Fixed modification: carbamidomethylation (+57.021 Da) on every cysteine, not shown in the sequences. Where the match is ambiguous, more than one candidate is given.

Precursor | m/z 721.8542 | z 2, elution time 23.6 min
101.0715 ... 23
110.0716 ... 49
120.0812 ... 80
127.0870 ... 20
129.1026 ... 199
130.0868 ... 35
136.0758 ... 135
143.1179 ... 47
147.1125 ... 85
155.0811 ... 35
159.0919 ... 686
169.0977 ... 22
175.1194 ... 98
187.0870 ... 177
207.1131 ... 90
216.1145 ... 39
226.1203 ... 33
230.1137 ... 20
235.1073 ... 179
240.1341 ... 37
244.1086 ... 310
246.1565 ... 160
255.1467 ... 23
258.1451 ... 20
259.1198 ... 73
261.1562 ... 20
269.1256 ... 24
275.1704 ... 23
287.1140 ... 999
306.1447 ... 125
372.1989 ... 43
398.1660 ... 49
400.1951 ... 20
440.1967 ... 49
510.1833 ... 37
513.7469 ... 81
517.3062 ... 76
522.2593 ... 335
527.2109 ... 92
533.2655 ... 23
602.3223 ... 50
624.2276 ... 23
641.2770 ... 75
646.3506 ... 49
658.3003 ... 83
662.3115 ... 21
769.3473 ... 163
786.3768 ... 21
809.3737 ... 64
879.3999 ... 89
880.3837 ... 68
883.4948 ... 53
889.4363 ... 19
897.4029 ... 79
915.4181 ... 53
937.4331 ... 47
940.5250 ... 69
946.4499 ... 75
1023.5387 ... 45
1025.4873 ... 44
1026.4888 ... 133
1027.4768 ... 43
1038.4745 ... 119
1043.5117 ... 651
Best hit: (+43.01)-GWIPGNEENKQK
Estimated probability: 99%
Calculated mass: 1441.6950 Da; Precursor error: -0.8 ppm; Backbone bonds with an ion: 8 of 11; Protein: Myoferlin (MYOF, Q9NZM1); Organism: Homo sapiens; Observed mass: 1441.694 Da; Stretches of unproven order: G1-W2, N6-E7, N9-K10
Fragment assignments: 147.1125 y1; 275.1704 y2; 517.3062 y4; 646.3506 y5; 889.4363 y7; 946.4499 y8; 1043.5117 y9; 522.2593 y9 2+; 287.1140 b2; 400.1951 b3; 129.1026 y1-H2O; 130.0868 y1-NH3; 258.1451 y2-NH3; 1025.4873 y9-H2O; 1026.4888 y9-NH3; 513.7469 y9-NH3 2+; 259.1198 a2; 372.1989 a3; 127.0870 int. PG-CO; 155.0811 int. PG; 269.1256 int. PGN; 398.1660 int. PGNE; 527.2109 int. PGNEE; 101.0715 imm(Q); 159.0919 imm(W)

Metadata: Biological source: Homo sapiens. Conditions of this sample: material: lung tissue; clinical group: lung squamous cell carcinoma tumor; method: label-free LC-MS/MS, Q Exactive, basic reversed-phase fractionation; fraction: bRPLC fraction 06. The sample was digested using trypsin. Peptide fragmentation: HCD.